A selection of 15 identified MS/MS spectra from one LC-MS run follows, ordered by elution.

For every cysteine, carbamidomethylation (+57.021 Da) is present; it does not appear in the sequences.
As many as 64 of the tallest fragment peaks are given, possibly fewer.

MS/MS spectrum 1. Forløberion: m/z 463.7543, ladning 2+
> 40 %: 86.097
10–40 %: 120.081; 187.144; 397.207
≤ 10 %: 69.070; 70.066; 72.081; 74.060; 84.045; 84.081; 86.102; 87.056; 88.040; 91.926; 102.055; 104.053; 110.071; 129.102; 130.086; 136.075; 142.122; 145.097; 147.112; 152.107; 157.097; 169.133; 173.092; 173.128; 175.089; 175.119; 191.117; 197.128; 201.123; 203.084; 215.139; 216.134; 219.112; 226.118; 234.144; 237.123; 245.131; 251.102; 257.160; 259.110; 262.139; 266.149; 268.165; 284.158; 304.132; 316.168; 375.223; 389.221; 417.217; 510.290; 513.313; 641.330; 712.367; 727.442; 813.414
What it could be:
1) ITAMIYSK (prob. 99%)
Backbone bonds with an ion: 7 of 7; Order not shown by the fragments: none
Fragment assignments: 86.097 (Imm-L/I) | 187.144 (a2) | 397.207 (y3) | 234.144 (y2) | 129.102 (y1-H2O) | 215.139 (b2) | 147.112 (y1) | 712.367 (y6) | 197.128 (b2-H2O) | 136.075 (Imm-Y) | 203.084 (internal AM) | 84.081 (Imm-K-NH3) | 316.168 (internal AMI) | 304.132 (internal TAM) | 813.414 (y7) | 74.060 (Imm-T) | 130.086 (y1-NH3) | 104.053 (Imm-M) | 510.290 (y4) | 641.330 (y5) | 145.097 (internal TA-CO) | 173.092 (internal TA) | 268.165 (b3-H2O) | 216.134 (y2-H2O) | 417.217 (b4) | 175.089 (internal AM-CO) | 245.131 (internal MI) | 251.102 (internal YS) | 389.221 (a4)

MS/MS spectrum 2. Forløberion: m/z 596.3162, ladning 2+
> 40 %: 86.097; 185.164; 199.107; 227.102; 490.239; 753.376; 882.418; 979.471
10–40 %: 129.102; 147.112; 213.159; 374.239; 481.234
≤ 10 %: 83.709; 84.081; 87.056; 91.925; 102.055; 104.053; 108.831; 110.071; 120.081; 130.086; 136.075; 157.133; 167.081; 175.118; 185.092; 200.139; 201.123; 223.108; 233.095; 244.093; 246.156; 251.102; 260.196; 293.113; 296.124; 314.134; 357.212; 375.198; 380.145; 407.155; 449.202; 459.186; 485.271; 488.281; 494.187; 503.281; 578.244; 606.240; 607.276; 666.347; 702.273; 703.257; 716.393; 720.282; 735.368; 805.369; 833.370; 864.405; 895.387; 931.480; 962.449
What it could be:
1) VLPESYENLK (prob. 99%)
Backbone bonds with an ion: 8 of 9; Order not shown by the fragments: V1-L2
Fragment assignments: 490.239 (y8++) | 185.164 (a2) | 86.097 (Imm-L/I) | 753.376 (y6) | 199.107 (internal PE-CO) | 979.471 (y8) | 227.102 (internal PE) | 882.418 (y7) | 213.159 (b2) | 147.112 (y1) | 129.102 (y1-H2O) | 481.234 (y8-H2O++) | 374.239 (y3) | 130.086 (y1-NH3) | 84.081 (Imm-K-NH3) | 136.075 (Imm-Y) | 314.134 (internal PES) | 666.347 (y5) | 720.282 (internal PESYEN) | 606.240 (internal PESYE) | 503.281 (y4) | 260.196 (y2) | 864.405 (y7-H2O) | 494.187 (internal SYEN) | 251.102 (internal SY) | 244.093 (internal EN) | 102.055 (Imm-E) | 380.145 (internal ESY) | 357.212 (y3-NH3) | 962.449 (y8-NH3) | 407.155 (internal YEN) | 223.108 (internal SY-CO) | 296.124 (internal PES-H2O) | 87.056 (Imm-N) | 485.271 (y4-H2O) | 293.113 (internal YE) | 735.368 (y6-H2O)

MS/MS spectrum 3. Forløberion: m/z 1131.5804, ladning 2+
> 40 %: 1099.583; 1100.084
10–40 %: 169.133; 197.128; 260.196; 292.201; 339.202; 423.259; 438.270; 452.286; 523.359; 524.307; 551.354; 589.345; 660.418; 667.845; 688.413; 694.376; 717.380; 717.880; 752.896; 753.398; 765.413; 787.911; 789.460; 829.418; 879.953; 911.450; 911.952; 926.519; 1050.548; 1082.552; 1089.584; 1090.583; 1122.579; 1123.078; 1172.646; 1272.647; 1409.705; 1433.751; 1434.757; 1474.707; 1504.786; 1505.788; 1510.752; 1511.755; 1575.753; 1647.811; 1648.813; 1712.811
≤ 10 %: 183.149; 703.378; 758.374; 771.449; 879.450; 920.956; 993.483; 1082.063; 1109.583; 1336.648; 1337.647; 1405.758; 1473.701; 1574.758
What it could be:
1) VPIQLHTHYTSGVASM(ox)TYLK (prob. 99%)
Backbone bonds with an ion: 13 of 19; Order not shown by the fragments: V1-P2, I3-Q4, T10-G12, S15-M16, L19-K20
Fragment assignments: 1100.084 (precursor-CH4SO++ isotope) | 1099.583 (precursor-CH4SO++) | 339.202 (internal PIQ) | 438.270 (b4) | 688.413 (b6) | 1123.078 (precursor-NH3++) | 260.196 (y2) | 551.354 (b5) | 524.307 (y4) | 197.128 (b2) | 789.460 (b7) | 1648.813 (y15-CH4SO isotope) | 1434.757 (b13 isotope) | 660.418 (a6) | 1511.755 (y14-CH4SO isotope) | 1433.751 (b13) | 423.259 (y3) | 452.286 (internal PIQL) | 753.398 (b14++ isotope) | 926.519 (b8) | 1089.584 (b9) | 1505.788 (b14 isotope) | 1409.705 (y13-CH4SO) | 1575.753 (y14 isotope) | 829.418 (y7) | 1474.707 (y13 isotope) | 523.359 (a5) | 911.450 (y8-NH3) | 717.880 (b13++ isotope) | 667.845 (b12++) | 1272.647 (y12-CH4SO) | 1647.811 (y15-CH4SO) | 1504.786 (b14) | 752.896 (b14++) | 589.345 (internal PIQLH) | 717.380 (b13++) | 694.376 (y6-CH4SO) | 1510.752 (y14-CH4SO) | 169.133 (a2) | 765.413 (y7-CH4SO) | 1122.579 (precursor-H2O++) | 292.201 (b3-H2O) | 1574.758 (y14) | 1109.583 (y11-CH4SO) | 758.374 (y6) | 771.449 (b7-H2O) | 1405.758 (a13) | 1337.647 (y12 isotope) | 1473.701 (y13) | 1336.648 (y12)

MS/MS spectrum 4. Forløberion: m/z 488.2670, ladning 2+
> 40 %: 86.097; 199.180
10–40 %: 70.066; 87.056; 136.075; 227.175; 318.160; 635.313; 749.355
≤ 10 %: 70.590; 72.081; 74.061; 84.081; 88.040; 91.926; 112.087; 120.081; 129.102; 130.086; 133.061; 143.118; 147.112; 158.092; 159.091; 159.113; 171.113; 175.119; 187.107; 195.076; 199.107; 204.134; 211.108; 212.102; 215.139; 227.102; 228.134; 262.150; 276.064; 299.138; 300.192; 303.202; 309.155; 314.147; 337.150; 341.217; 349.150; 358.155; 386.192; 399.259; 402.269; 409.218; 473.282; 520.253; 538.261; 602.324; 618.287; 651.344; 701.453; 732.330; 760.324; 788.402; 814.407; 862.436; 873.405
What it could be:
1) LLNPEFSR (prob. 99%)
Backbone bonds with an ion: 7 of 7; Order not shown by the fragments: none
Fragment assignments: 86.097 (Imm-L/I) | 199.180 (a2) | 635.313 (y5) | 749.355 (y6) | 227.175 (b2) | 318.160 (y5++) | 70.066 (Imm-P) | 87.056 (Imm-N) | 175.119 (y1) | 409.218 (y3) | 228.134 (internal LN) | 120.081 (Imm-F) | 732.330 (y6-NH3) | 341.217 (b3) | 538.261 (y4) | 227.102 (internal PE) | 862.436 (y7) | 262.150 (y2) | 212.102 (internal NP) | 520.253 (y4-H2O) | 199.107 (internal PE-CO) | 158.092 (y1-NH3) | 112.087 (Imm-R-NH3) | 618.287 (y5-NH3) | 309.155 (y5-H2O++)

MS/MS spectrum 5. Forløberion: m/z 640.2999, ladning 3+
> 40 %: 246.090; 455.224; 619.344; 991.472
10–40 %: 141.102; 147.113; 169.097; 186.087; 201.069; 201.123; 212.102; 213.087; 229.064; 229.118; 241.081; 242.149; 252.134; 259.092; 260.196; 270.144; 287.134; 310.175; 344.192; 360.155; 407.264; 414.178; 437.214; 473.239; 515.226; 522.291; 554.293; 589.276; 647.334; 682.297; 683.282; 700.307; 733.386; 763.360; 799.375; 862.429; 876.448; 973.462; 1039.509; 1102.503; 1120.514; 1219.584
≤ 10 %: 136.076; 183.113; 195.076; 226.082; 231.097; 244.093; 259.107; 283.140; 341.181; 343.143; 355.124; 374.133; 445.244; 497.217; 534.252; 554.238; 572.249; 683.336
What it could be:
1) MNPATGQVEEENPDFLK (prob. 99%)
Backbone bonds with an ion: 15 of 16; Order not shown by the fragments: M1-N2
Fragment assignments: 619.344 (y5) | 246.090 (b2) | 455.224 (internal PATGQ) | 991.472 (y8) | 1120.514 (y9) | 360.155 (internal PDF) | 700.307 (b7) | 407.264 (y3) | 213.087 (internal PD) | 733.386 (y6) | 862.429 (y7) | 270.144 (internal PAT) | 241.081 (internal EE-H2O) | 147.113 (y1) | 229.064 (b2-NH3) | 287.134 (internal TGQ) | 259.092 (internal EE) | 260.196 (y2) | 169.097 (internal PA) | 554.293 (internal PATGQV) | 229.118 (internal VE) | 201.123 (internal VE-CO) | 1102.503 (y9-H2O) | 1219.584 (y10) | 683.282 (b7-NH3) | 515.226 (b5) | 414.178 (b4) | 799.375 (b8) | 186.087 (internal GQ) | 252.134 (internal PAT-H2O) | 310.175 (y5++) | 212.102 (internal NP) | 141.102 (internal PA-CO) | 973.462 (y8-H2O) | 473.239 (internal PDFL) | 522.291 (y4) | 682.297 (b7-H2O) | 343.143 (b3) | 283.140 (internal NPA) | 226.082 (internal EN-H2O) | 244.093 (internal EN) | 231.097 (internal EE-CO) | 554.238 (b6-H2O) | 572.249 (b6) | 497.217 (b5-H2O)

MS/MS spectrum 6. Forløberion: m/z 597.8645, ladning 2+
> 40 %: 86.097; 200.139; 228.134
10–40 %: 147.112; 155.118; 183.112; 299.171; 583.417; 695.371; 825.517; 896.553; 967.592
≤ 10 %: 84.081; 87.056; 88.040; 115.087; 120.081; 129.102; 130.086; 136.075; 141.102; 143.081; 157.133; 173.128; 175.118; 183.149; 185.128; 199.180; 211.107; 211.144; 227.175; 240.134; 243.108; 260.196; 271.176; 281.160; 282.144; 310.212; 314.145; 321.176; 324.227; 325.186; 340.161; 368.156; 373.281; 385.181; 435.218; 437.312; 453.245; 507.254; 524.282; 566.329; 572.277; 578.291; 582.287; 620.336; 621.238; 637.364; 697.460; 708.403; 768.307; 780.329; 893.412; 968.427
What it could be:
1) NLAAGANPIILK (prob. 99%)
Backbone bonds with an ion: 8 of 11; Order not shown by the fragments: N1-L2, G5-A6, P8-I9
Fragment assignments: 200.139 (a2) | 228.134 (b2) | 86.097 (Imm-L/I) | 299.171 (b3) | 967.592 (y10) | 896.553 (y9) | 583.417 (y5) | 825.517 (y8) | 147.112 (y1) | 211.107 (b2-NH3) | 129.102 (y1-H2O) | 199.180 (internal II-CO) | 282.144 (b3-NH3) | 373.281 (y3) | 324.227 (internal PII) | 211.144 (internal PI) | 84.081 (Imm-K-NH3) | 87.056 (a1) | 260.196 (y2) | 183.149 (internal PI-CO) | 697.460 (y6) | 115.087 (internal AA-CO) | 325.186 (internal NPI) | 130.086 (y1-NH3) | 157.133 (internal LA-CO) | 243.108 (internal GAN) | 185.128 (internal LA) | 227.175 (internal II) | 340.161 (internal GANP) | 437.312 (internal PIIL) | 281.160 (b3-H2O) | 143.081 (internal AA) | 314.145 (internal AGAN) | 271.176 (a3)

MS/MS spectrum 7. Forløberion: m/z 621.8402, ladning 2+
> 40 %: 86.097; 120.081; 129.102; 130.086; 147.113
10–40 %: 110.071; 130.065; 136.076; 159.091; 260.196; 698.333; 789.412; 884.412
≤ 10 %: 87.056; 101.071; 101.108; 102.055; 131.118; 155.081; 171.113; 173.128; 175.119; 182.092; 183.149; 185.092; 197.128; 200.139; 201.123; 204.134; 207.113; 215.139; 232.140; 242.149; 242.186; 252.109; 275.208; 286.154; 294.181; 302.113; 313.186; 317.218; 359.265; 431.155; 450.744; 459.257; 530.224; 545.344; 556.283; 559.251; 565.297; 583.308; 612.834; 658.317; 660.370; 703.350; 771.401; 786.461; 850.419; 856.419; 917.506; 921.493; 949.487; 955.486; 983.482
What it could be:
1) (pyro)-QTIKEDWVIK (prob. 99%)
Backbone bonds with an ion: 7 of 9; Order not shown by the fragments: Q1-I3
Fragment assignments: 129.102 (y1-H2O) | 86.097 (Imm-L/I) | 147.113 (y1) | 130.086 (y1-NH3) | 260.196 (y2) | 698.333 (b6) | 159.091 (Imm-W) | 789.412 (y6) | 884.412 (b7) | 242.186 (y2-H2O) | 459.257 (y7++) | 583.308 (b5) | 983.482 (b8) | 545.344 (y4) | 431.155 (internal EDW) | 917.506 (y7) | 660.370 (y5) | 101.071 (Imm-Q) | 102.055 (Imm-E) | 771.401 (y6-H2O) | 955.486 (a8) | 856.419 (a7) | 565.297 (b5-H2O) | 530.224 (internal EDWV) | 612.834 (precursor-H2O++) | 559.251 (internal KEDW) | 215.139 (internal TI) | 101.108 (Imm-K) | 185.092 (a2) | 359.265 (y3) | 450.744 (y7-NH3++) | 197.128 (internal TI-H2O) | 302.113 (internal DW) | 286.154 (internal WV)

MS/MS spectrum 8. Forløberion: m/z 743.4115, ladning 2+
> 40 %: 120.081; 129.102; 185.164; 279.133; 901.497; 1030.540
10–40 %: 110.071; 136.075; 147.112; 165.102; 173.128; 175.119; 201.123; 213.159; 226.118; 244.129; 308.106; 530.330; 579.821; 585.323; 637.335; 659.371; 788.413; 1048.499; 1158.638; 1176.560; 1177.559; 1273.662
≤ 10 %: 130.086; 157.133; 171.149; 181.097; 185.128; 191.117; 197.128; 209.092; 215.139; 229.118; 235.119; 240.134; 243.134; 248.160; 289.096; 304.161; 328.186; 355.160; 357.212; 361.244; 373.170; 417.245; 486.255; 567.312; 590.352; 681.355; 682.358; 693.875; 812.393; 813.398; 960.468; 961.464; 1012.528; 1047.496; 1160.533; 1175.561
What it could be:
1) VLDKEIEELIER (prob. 99%)
Backbone bonds with an ion: 11 of 11; Order not shown by the fragments: none
Fragment assignments: 901.497 (y7) | 1030.540 (y8) | 185.164 (a2) | 175.119 (y1) | 788.413 (y6) | 1273.662 (y10) | 213.159 (b2) | 579.821 (y9++) | 637.335 (y10++) | 659.371 (y5) | 585.323 (b5) | 530.330 (y4) | 1158.638 (y9) | 693.875 (y11++) | 373.170 (internal DKE) | 328.186 (b3) | 417.245 (y3) | 567.312 (b5-H2O) | 304.161 (y2) | 1012.528 (y8-H2O) | 486.255 (internal LDKE) | 355.160 (internal DKE-H2O) | 357.212 (internal LDK)

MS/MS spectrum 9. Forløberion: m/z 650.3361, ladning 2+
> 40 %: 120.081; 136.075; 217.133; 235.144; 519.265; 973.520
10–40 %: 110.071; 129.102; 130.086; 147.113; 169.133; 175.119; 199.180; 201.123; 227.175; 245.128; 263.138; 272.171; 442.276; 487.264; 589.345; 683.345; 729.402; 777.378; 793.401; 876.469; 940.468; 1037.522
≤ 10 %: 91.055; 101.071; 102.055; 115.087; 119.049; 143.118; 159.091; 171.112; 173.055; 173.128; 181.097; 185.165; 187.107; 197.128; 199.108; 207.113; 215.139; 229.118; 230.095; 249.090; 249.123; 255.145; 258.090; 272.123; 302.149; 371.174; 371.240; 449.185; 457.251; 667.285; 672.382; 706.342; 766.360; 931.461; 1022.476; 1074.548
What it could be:
1) VYPFGM(ox)FAVPR (prob. 90%)
Backbone bonds with an ion: 8 of 10; Order not shown by the fragments: V1-Y2, G5-M6
Fragment assignments: 136.075 (Imm-Y) | 120.081 (Imm-F) | 235.144 (a2) | 519.265 (y9++) | 973.520 (y9-CH4SO) | 729.402 (y7-CH4SO) | 793.401 (y7) | 272.171 (y2) | 876.469 (y8-CH4SO) | 175.119 (y1) | 940.468 (y8) | 1037.522 (y9) | 245.128 (b2-H2O) | 487.264 (y9-CH4SO++) | 589.345 (y5) | 169.133 (internal VP-CO) | 263.138 (b2) | 442.276 (y4) | 371.240 (y3) | 197.128 (internal VP) | 302.149 (internal PFG) | 171.112 (internal AV) | 143.118 (internal AV-CO) | 255.145 (y2-NH3) | 449.185 (internal PFGM(ox)) | 667.285 (internal PFGM(ox)FA) | 672.382 (y6-CH4SO)

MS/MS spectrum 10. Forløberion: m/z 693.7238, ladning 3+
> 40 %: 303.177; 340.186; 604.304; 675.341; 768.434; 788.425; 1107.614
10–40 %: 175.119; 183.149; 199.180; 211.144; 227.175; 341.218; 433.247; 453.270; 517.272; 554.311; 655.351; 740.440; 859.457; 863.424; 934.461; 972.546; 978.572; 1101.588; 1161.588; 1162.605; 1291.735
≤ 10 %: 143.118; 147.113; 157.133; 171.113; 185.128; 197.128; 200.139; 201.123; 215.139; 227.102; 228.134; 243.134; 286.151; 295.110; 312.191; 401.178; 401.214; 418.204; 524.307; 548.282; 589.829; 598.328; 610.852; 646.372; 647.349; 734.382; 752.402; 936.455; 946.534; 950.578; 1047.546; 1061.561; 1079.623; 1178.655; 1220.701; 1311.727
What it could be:
1) IRDNVGIPIELALASVDQR (prob. 99%)
Backbone bonds with an ion: 14 of 18; Order not shown by the fragments: I1-V5
Fragment assignments: 768.434 (b7) | 303.177 (y2) | 675.341 (y6) | 340.186 (internal PIE) | 604.304 (y5) | 788.425 (y7) | 1107.614 (b10) | 740.440 (a7) | 183.149 (internal IP-CO) | 859.457 (y8) | 211.144 (internal IP) | 655.351 (b6) | 175.119 (y1) | 554.311 (b10++) | 1101.588 (y10) | 972.546 (y9) | 978.572 (b9) | 1291.735 (b12) | 453.270 (internal IPIE) | 517.272 (y4) | 433.247 (b8++) | 418.204 (y3) | 185.128 (internal LA) | 286.151 (y2-NH3) | 215.139 (internal IE-CO) | 524.307 (internal PIELA) | 610.852 (b11++) | 157.133 (internal LA-CO) | 1311.727 (y12) | 243.134 (internal IE) | 950.578 (a9) | 646.372 (b12++) | 1079.623 (a10) | 143.118 (internal GI-CO) | 171.113 (internal GI) | 1220.701 (b11) | 401.178 (y3-NH3) | 598.328 (b5)

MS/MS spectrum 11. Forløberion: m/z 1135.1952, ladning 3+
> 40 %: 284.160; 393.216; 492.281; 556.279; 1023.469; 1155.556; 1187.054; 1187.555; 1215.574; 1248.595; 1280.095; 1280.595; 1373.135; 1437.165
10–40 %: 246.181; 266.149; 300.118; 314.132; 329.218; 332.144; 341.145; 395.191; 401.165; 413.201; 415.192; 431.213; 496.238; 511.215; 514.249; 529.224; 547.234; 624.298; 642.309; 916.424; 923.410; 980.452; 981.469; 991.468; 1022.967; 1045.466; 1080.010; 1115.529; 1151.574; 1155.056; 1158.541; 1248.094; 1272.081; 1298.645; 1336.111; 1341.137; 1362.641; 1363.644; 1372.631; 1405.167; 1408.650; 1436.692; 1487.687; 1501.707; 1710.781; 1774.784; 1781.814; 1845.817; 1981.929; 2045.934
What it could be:
1) LSTETGAGQWGSALSLACNHFGLECTVYM(ox)VK (prob. 90%)
Backbone bonds with an ion: 13 of 30; Order not shown by the fragments: L1-E4, T5-A7, G8-Q9, G11-L14, S15-H20, C25-V27, V30-K31
Fragment assignments: 1280.595 (y22++ isotope) | 1187.555 (y21++ isotope) | 556.279 (y4) | 284.160 (b3-H2O) | 1373.135 (y24++ isotope) | 393.216 (y3) | 1248.595 (y22-CH4SO++ isotope) | 1155.556 (y21-CH4SO++ isotope) | 492.281 (y4-CH4SO) | 1187.054 (y21++) | 1215.574 (y10) | 1280.095 (y22++) | 1023.469 (y17++ isotope) | 1363.644 (y11 isotope) | 246.181 (y2) | 1158.541 (y9) | 329.218 (y3-CH4SO) | 1151.574 (y10-CH4SO) | 1362.641 (y11) | 642.309 (b7-H2O) | 1155.056 (y21-CH4SO++) | 332.144 (internal TET) | 314.132 (internal TET-H2O) | 413.201 (b4-H2O) | 1298.645 (y11-CH4SO) | 1372.631 (y24++) | 1022.967 (y17++) | 431.213 (b4) | 1248.094 (y22-CH4SO++) | 1045.466 (y8) | 514.249 (b5-H2O) | 916.424 (y7) | 981.469 (y8-CH4SO)

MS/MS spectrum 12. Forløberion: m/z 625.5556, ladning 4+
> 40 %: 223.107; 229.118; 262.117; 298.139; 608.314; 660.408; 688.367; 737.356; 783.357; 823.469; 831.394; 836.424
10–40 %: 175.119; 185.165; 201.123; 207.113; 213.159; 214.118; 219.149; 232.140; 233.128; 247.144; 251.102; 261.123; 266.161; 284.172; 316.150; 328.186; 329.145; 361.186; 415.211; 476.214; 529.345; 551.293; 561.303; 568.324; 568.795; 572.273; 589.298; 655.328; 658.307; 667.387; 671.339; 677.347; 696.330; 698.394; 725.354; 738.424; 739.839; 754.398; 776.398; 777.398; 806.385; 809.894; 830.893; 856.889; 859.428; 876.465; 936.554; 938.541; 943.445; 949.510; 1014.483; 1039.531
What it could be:
1) FNVDLVVFSYSDVAHEYVMHK (prob. 99%)
Backbone bonds with an ion: 15 of 20; Order not shown by the fragments: F1-N2, S11-V13, Y17-V18, H20-K21
Fragment assignments: 783.357 (y13++) | 688.367 (b6) | 262.117 (b2) | 589.298 (b5) | 328.186 (internal VDL) | 284.172 (y2) | 658.307 (y11++) | 739.839 (y12++) | 476.214 (b4) | 943.445 (y7) | 1014.483 (y8) | 856.889 (y14++) | 266.161 (y2-H2O) | 329.145 (internal NVD) | 415.211 (y3) | 671.339 (b6-NH3) | 806.385 (y6) | 677.347 (y5) | 361.186 (b3) | 572.273 (b5-NH3) | 561.303 (a5)

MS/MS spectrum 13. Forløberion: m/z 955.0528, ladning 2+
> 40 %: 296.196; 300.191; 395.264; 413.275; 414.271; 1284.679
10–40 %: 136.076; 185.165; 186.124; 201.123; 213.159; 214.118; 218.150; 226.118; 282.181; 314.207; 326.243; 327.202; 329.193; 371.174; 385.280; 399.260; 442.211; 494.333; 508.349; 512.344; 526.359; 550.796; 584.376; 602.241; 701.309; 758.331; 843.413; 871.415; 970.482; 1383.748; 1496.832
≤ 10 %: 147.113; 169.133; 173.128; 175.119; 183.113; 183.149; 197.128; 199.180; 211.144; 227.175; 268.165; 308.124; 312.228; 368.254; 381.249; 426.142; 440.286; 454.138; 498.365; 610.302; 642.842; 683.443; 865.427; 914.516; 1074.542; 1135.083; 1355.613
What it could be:
1) ISLVIVPLCACVGIPVAK (prob. 99%)
Backbone bonds with an ion: 12 of 17; Order not shown by the fragments: I1-S2, P7-L8, A10-C11, G13-I14, P15-V16
Fragment assignments: 1284.679 (y12) | 413.275 (b4) | 414.271 (y4) | 296.196 (b3-H2O) | 300.191 (y3-NH3) | 395.264 (b4-H2O) | 213.159 (internal LV) | 314.207 (b3) | 385.280 (a4) | 1383.748 (y13) | 201.123 (b2) | 371.174 (internal PLC) | 185.165 (internal LV-CO) | 526.359 (b5) | 584.376 (y6) | 442.211 (internal PLCA) | 701.309 (internal PLCACV) | 218.150 (y2) | 326.243 (internal LVI) | 508.349 (b5-H2O) | 602.241 (internal PLCAC) | 1496.832 (y14) | 183.113 (b2-H2O) | 642.842 (y12++) | 211.144 (internal PL) | 183.149 (internal PL-CO) | 1074.542 (y10) | 197.128 (internal VP) | 498.365 (a5) | 268.165 (internal GIP) | 914.516 (y9) | 147.113 (y1) | 381.249 (internal IPVA) | 169.133 (internal VP-CO) | 312.228 (internal VIV) | 173.128 (a2) | 683.443 (y7)

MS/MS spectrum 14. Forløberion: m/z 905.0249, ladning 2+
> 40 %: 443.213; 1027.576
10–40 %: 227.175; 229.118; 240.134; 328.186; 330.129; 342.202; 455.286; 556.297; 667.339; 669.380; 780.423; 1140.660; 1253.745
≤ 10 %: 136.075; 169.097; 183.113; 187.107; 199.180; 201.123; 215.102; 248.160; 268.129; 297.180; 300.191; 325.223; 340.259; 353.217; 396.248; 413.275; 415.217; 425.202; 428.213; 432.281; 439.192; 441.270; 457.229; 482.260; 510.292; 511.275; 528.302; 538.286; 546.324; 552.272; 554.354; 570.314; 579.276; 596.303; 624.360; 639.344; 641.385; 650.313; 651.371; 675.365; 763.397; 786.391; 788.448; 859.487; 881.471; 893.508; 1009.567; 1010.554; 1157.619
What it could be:
1) VDVNKLIEEKLGGGPIK (prob. 90%)
Backbone bonds with an ion: 5 of 16; Order not shown by the fragments: V1-D2, V3-N4, E8-K17
Fragment assignments: 1027.576 (y10) | 1140.660 (y11) | 1253.745 (y12) | 215.102 (b2) | 1010.554 (y10-NH3) | 428.213 (b4) | 893.508 (b8-H2O) | 1009.567 (y10-H2O) | 187.107 (a2)

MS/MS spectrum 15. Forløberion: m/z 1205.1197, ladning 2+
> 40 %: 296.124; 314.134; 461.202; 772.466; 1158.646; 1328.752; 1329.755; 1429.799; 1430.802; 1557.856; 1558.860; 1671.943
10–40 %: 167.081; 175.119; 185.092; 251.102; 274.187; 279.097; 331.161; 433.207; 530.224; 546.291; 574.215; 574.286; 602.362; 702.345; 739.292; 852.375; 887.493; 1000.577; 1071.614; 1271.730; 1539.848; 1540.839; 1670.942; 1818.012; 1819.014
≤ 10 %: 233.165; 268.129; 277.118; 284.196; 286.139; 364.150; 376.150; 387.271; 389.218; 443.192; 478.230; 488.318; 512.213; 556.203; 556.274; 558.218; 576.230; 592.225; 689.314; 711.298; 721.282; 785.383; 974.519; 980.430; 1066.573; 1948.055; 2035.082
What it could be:
1) DYPSEFIQTGISAIDGLNTLVR (prob. 99%)
Backbone bonds with an ion: 18 of 21; Order not shown by the fragments: D1-Y2, S4-E5, G16-L17
Fragment assignments: 772.466 (y7) | 1558.860 (y15 isotope) | 1329.755 (y13 isotope) | 1158.646 (y11) | 1430.802 (y14 isotope) | 1328.752 (y13) | 461.202 (internal PSEF) | 1429.799 (y14) | 1557.856 (y15) | 296.124 (internal PSE-H2O) | 314.134 (internal PSE) | 1671.943 (y16 isotope) | 1540.839 (y15-NH3) | 887.493 (y8) | 1819.014 (y17 isotope) | 1071.614 (y10) | 1670.942 (y16) | 175.119 (y1) | 574.286 (internal PSEFI) | 1000.577 (y9) | 739.292 (b6) | 185.092 (internal PS) | 1271.730 (y12) | 602.362 (y5) | 167.081 (internal PS-H2O) | 251.102 (a2) | 1818.012 (y17) | 702.345 (internal PSEFIQ) | 852.375 (b7) | 1539.848 (y15-H2O) | 574.215 (b5-H2O) | 274.187 (y2) | 279.097 (b2) | 277.118 (internal EF) | 488.318 (y4) | 364.150 (internal SEF) | 592.225 (b5) | 721.282 (b6-H2O) | 387.271 (y3) | 286.139 (internal IDG) | 711.298 (a6) | 980.430 (b8) | 376.150 (b3) | 389.218 (internal FIQ)

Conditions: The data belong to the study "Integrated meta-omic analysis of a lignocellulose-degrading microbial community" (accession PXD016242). Recorded for this sample: organism: SEM1b microbial consortium (Ruminiclostridium thermocellum, Coprothermobacter proteolyticus, Methanothermobacter thermautotrophicus and others); material: cells from culture; medium: spruce cellulose medium; time: 18 h. Proteolysis: trypsin. Acquisition details: instrument Q Exactive, fragmentation HCD.